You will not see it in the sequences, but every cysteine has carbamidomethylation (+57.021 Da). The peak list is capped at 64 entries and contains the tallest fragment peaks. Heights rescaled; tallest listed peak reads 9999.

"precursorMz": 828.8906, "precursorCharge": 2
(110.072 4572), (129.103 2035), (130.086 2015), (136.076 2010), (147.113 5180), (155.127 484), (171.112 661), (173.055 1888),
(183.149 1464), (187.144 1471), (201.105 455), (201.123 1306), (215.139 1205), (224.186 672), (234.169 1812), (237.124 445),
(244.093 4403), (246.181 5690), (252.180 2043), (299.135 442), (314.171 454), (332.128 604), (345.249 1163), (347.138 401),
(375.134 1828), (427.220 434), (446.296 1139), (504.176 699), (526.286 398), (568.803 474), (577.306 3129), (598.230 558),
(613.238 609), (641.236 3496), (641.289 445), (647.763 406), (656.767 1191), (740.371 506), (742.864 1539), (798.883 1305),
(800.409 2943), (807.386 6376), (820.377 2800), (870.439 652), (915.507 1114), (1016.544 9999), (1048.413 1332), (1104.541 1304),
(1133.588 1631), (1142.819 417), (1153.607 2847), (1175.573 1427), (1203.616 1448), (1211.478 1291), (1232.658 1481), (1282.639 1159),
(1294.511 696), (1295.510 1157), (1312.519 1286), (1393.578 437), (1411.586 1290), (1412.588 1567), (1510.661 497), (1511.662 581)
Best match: [+43.0058]-MAEEHTDLEAQIVK (prob. 0.90)
Modifications: carbamylation on the N-terminus | Theoretical neutral mass: 1655.7825 Da | Precursor error: -9.6 ppm | Explained intensity: 50% | Cleavages seen: 6 of 13 | Protein match: Caveolin-3 (CAV3, P56539) | Species: Homo sapiens | Residues the ladder does not order: M1-E3, D7-I12
Peak annotations: 110.072 is imm. H; 129.103 is y1-H2O; 130.086 is y1-NH3; 147.113 is y1; 246.181 is y2; 314.171 is internal LEA; 347.138 is a3; 375.134 is b3; 504.176 is b4; 568.803 is y10-NH3++; 577.306 is y10++; 613.238 is a5; 641.236 is b5; 820.377 is prec-NH3++; 915.507 is y8; 1016.544 is y9; 1153.607 is y10; 1282.639 is y11; 1393.578 is b12-H2O; 1411.586 is b12; 1412.588 is b12 iso1; 1510.661 is b13; 1511.662 is b13 iso1

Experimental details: Sample: Homo sapiens. The sample: material: cells; strain: 143B.TK- and its rho0 derivative (mixed); method: SILAC labelling, Q Exactive; silac mix: rho0 cells versus parental 143B.TK- cells. Proteins were subjected to digestion with trypsin. MS/MS fragmentation: HCD.